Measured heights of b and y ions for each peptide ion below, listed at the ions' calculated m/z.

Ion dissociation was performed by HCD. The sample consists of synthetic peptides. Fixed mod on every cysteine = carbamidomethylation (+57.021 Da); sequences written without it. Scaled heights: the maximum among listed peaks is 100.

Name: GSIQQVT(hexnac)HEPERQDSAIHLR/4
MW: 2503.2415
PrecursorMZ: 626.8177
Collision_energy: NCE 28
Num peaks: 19
145.061 7 b2
175.119 18 y1
258.145 12 b3
348.711 6 y6++
386.203 14 b4
425.262 14 y3
441.237 3 y11+++
514.262 17 b5
529.938 11 y13+++
538.346 4 y4
548.305 13 y9++
613.330 12 b6
661.352 100 y11++
696.415 21 y6
725.873 41 y12++
749.709 10 y17+++
787.403 3 y18+++
794.403 60 y13++
811.442 7 y7

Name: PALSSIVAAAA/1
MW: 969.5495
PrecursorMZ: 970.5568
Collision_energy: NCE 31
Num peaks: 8
169.097 45 b2
282.181 83 b3
369.213 100 b4
456.245 86 b5
569.329 70 b6
668.398 62 b7
739.435 46 b8
810.472 35 b9

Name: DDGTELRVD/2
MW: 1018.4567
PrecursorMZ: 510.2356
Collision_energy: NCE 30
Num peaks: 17
134.045 7 y1
231.061 61 b2
233.113 10 y2
288.083 21 b3
366.698 4 y6++
389.130 10 b4
389.214 34 y3
394.183 2 b7++
395.209 2 y7++
443.717 10 b8++
502.298 74 y4
631.341 100 y5
732.389 27 y6
787.358 11 b7
789.410 85 y7
886.427 4 b8
904.437 2 y8

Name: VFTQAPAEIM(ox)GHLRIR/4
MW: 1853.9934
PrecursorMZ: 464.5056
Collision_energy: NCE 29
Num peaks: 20
175.119 9 y1
247.144 18 b2
288.203 2 y2
337.868 7 y8+++
347.727 3 y5++
348.192 5 b3
376.238 9 y6++
436.912 46 y11+++
449.756 29 y7++
460.591 4 y12+++
476.250 7 b4
506.298 33 y8++
547.287 18 b5
570.819 40 y9++
606.338 50 y10++
654.864 100 y11++
690.382 48 y12++
694.447 4 y5
715.377 4 b7
754.412 6 y13++

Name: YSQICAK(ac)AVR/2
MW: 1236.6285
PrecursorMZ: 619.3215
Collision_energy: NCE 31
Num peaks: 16
175.119 12 y1
251.103 7 b2
274.187 5 y2
345.224 13 y3
373.703 7 y6++
379.161 12 b3
430.245 2 y7++
492.245 2 b4
494.274 1 y8++
515.330 12 y4
537.790 1 y9++
586.367 26 y5
746.398 100 y6
859.482 58 y7
987.540 16 y8
1074.572 15 y9

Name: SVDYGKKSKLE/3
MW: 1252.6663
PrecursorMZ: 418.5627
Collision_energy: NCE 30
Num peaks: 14
148.060 8 y1
187.108 16 b2
261.145 9 y2
302.135 2 b3
389.239 3 y3
395.245 13 y7++
476.271 6 y4
476.777 43 y8++
534.290 100 y9++
583.824 14 y10++
604.366 11 y5
732.461 2 y6
789.483 13 y7
952.546 2 y8

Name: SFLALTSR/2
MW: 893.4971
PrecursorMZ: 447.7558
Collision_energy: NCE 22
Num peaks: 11
235.108 68 b2
262.151 5 y2
330.706 18 y6++
348.192 30 b3
363.199 21 y3
404.240 4 y7++
419.229 12 b4
476.283 43 y4
532.313 3 b5
547.320 83 y5
660.404 100 y6

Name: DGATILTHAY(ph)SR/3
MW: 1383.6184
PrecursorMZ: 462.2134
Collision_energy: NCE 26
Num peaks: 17
173.056 43 b2
175.119 2 y1
244.093 14 b3
262.151 2 y2
345.140 4 b4
357.142 28 y5++
407.666 35 y6++
464.208 74 y7++
505.181 7 y3
520.750 55 y8++
571.274 100 y9++
576.218 22 y4
606.792 32 y10++
635.303 10 y11++
713.277 18 y5
814.324 20 y6
927.408 12 y7

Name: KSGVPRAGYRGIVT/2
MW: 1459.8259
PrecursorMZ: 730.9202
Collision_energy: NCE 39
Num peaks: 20
120.066 9 y1
216.134 14 b2
219.134 12 y2
273.156 9 b3
372.224 21 b4
458.754 3 b9++
536.804 32 b10++
545.312 27 y10++
565.315 23 b11++
594.846 3 y11++
621.857 25 b12++
623.357 4 y12++
625.378 8 b6
666.873 8 y13++
671.391 26 b13++
765.425 14 y7
836.462 25 y8
916.500 6 b9
1072.601 100 b10
1089.616 8 y10

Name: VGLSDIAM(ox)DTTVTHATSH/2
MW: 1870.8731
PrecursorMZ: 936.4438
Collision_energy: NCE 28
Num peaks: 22
156.077 100 y1
157.097 8 b2
243.109 44 y2
270.181 20 b3
344.156 40 y3
357.213 16 b4
415.194 48 y4
472.240 92 b5
552.253 48 y5
585.324 24 b6
653.300 80 y6
656.361 12 b7
752.369 24 y7
801.857 8 y15++
853.416 24 y8
858.909 12 b17++
918.424 8 b9
954.464 32 y9
1069.491 32 y10
1120.519 4 b11
1216.526 28 y11
1287.563 44 y12

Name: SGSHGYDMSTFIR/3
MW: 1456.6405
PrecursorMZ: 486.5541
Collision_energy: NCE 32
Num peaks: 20
145.061 3 b2
175.119 45 y1
218.139 4 y3++
268.663 2 y4++
288.203 28 y2
312.179 18 y5++
352.635 9 b7++
369.152 13 b4
426.173 12 b5
435.271 61 y3
461.672 2 b9++
536.319 65 y4
589.237 9 b6
623.351 81 y5
704.263 100 b7
754.392 8 y6
835.304 16 b8
869.419 2 y7
922.336 2 b9
1089.503 3 y9

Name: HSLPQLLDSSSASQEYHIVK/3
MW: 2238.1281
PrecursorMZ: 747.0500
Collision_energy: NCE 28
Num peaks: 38
147.113 52 y1
225.098 41 b2
246.181 28 y2
282.150 24 b5++
338.182 31 b3
338.692 52 b6++
359.265 17 y3
395.235 41 b7++
452.748 21 b8++
496.264 17 b9++
496.324 21 y4
502.264 24 y8++
537.783 7 y9++
563.294 69 b5
581.299 14 y10++
624.815 7 y11++
659.388 24 y5
668.331 24 y12++
676.378 100 b6
725.844 14 y13++
726.360 28 b14++
782.386 14 y14++
788.430 31 y6
789.462 55 b7
904.489 34 b8
916.489 28 y7
940.942 24 b17++
951.484 62 y17++
991.521 10 b9
997.484 24 b18++
1003.521 72 y8
1008.026 14 y18++
1051.542 10 y19++
1074.558 41 y9
1161.590 31 y10
1248.622 24 y11
1335.654 17 y12
1450.681 21 y13